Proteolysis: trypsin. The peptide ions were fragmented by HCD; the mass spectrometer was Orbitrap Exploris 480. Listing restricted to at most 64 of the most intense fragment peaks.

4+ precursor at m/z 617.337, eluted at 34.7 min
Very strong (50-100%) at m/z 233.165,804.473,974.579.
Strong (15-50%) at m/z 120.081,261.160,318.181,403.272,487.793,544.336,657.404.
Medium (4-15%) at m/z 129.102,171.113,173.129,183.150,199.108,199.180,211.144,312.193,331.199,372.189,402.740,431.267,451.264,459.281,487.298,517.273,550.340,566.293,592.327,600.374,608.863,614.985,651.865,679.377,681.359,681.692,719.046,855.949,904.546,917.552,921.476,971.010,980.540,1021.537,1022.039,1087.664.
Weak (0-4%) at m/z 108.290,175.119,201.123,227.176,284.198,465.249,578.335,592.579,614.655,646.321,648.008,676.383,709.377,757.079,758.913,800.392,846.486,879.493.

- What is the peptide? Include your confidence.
  TPIITVMGHVDHGKTSLLDYIR
Conf.: high

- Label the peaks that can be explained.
  921.476 (y16 2+), 171.113 (a2), 1022.039 (y18 2+ iso1), 679.377 (y5), 681.692 (y18 3+ iso1), 855.949 (y15 2+), 566.293 (y4), 451.264 (y3), 1021.537 (y18 2+), 199.108 (b2), 681.359 (y18 3+), 971.010 (y17 2+), 980.540 (y8), 312.193 (b3), 719.046 (y19 3+), 614.985 (y16 3+ iso1), 651.865 (y11 2+), 284.198 (a3), 879.493 (y7), 614.655 (y16 3+), 709.377 (y12 2+), 758.913 (y13 2+), 175.119 (y1)
Probably co-isolated: FLGLFGIRPSK, 2+, precursor 617.87. Ions: 261.160 (b2), 318.181 (b3), 331.199 (y3), 431.267 (b4), 487.298 (y4), 578.335 (b5), 657.404 (y6), 804.473 (y7), 904.546 (b8), 974.579 (y9), 1087.664 (y10)